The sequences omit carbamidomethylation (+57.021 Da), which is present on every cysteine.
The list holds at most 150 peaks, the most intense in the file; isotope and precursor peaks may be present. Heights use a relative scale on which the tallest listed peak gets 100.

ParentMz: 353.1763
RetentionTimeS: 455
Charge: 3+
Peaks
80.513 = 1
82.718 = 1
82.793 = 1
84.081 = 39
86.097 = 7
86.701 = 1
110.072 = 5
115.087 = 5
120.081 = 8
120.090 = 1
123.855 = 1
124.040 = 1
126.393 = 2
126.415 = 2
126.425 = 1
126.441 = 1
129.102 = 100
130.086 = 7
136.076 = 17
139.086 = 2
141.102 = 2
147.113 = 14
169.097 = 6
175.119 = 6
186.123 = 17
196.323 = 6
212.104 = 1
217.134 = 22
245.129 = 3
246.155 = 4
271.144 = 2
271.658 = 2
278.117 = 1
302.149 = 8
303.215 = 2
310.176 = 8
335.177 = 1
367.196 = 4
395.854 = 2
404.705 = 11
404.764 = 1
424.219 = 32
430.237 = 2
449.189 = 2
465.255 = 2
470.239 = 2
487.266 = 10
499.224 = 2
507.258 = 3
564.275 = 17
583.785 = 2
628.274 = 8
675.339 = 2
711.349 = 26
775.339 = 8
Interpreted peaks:
147.113  y1 +K
310.176  y2 +Y
367.196  y3 +G
424.219  y4 +G
628.274  y6 +GM(ox)
775.339  y7 +F
186.123  b2 +GK
487.266  b5 +PFG
129.102  y1-H2O
130.086  y1-NH3
507.258  y5-CH4SO
564.275  y6-CH4SO
711.349  y7-CH4SO
169.097  b2-NH3
470.239  b5-NH3
302.149  int PFG
84.081  immonium K-NH3
120.081  immonium F
136.076  immonium Y
Leading candidate: GKPFGM(ox)GGYK
Estimated confidence: 0.99
Modifications: oxidation on M6 | Formula: C48H72N12O13S | Calculated mass: 1056.5063 Da | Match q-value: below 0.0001 | Source protein: Protein phosphatase 2C homolog 2 (SMACR_06516, A0A8S8ZGC1) | Neutral mass: 1056.507 Da | Order taken from the database: G1-K2

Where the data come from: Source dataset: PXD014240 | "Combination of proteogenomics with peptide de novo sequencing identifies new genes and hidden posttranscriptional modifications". This sample is of Sordaria macrospora origin. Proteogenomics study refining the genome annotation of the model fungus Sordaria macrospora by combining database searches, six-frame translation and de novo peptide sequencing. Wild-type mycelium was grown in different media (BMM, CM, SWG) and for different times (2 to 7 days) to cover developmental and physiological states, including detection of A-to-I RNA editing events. Conditions of this sample: strain: R19027 (wild type); genotype: wild type; genome: PRJNA391581; material: mycelium; time: 7 days; medium: BMM liquid medium; method: trypsin digestion, pH 8. Protease used: trypsin.